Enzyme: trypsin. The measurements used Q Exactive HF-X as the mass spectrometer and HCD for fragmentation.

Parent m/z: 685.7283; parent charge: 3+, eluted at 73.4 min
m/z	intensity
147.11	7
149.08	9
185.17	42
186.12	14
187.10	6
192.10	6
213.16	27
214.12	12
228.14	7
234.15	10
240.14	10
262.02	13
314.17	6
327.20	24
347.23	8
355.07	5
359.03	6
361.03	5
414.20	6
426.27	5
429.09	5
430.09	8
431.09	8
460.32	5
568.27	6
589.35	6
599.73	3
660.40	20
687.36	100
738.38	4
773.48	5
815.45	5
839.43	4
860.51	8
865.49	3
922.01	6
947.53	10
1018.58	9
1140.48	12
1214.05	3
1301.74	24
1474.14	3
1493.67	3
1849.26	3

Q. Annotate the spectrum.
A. 147.11 (y1 +K), 234.15 (y2 +S), 347.23 (y3 +L), 460.32 (y4 +I), 589.35 (y5 +E), 660.40 (y6 +A), 773.48 (y7 +I), 860.51 (y8 +S), 947.53 (y9 +S), 1018.58 (y10 +A), 1301.74 (y13 +PSV), 815.45 (y16++ +AEK), 922.01 (y18++ +NV), 213.16 (b2 +VL), 327.20 (b3 +N), 426.27 (b4 +V), 185.17 (a2), 186.12 (NV-CO internal), 214.12 (NV internal), 228.14 (LN internal), 314.17 (IAE internal), 414.20 (NVAE internal)

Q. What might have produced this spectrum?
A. VLNVAEKPSVASSIAEILSK
ID confidence: 99%

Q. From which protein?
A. DNA topoisomerase (PF3D7_1347100, Q8IDM7), residues 6 to 25.

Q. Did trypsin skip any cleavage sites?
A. There are none.